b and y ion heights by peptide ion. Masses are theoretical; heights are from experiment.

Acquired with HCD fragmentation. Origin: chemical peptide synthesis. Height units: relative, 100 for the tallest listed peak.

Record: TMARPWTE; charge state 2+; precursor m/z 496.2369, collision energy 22
148.060 21 y1+
233.095 36 b2+
249.108 19 y2+
304.133 3 b3+
372.187 2 b6++
380.193 1 y6++
422.710 18 b7++
435.187 1 y3+
445.713 6 y7++
460.234 15 b4+
532.240 11 y4+
557.286 1 b5+
688.341 7 y5+
743.366 20 b6+
759.378 100 y6+
844.413 21 b7+
890.419 5 y7+

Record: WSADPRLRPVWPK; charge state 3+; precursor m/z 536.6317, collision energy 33
147.113 4 y1+
244.166 5 y2+
274.119 3 b2+
345.156 1 b3+
430.245 1 y3+
460.183 4 b4+
574.856 100 y9++
589.825 1 b10++
626.366 1 y5+
667.888 2 y11++
682.865 3 b11++
711.404 15 y12++
731.391 1 b12++
826.421 1 b7+
895.551 1 y7+

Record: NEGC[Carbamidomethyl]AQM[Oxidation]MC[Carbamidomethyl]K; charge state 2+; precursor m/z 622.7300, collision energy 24
244.093 58 b2+
472.676 23 y7++
585.219 42 y4+
713.278 40 y5+
784.315 38 y6+
944.346 30 y7+
1001.367 100 y8+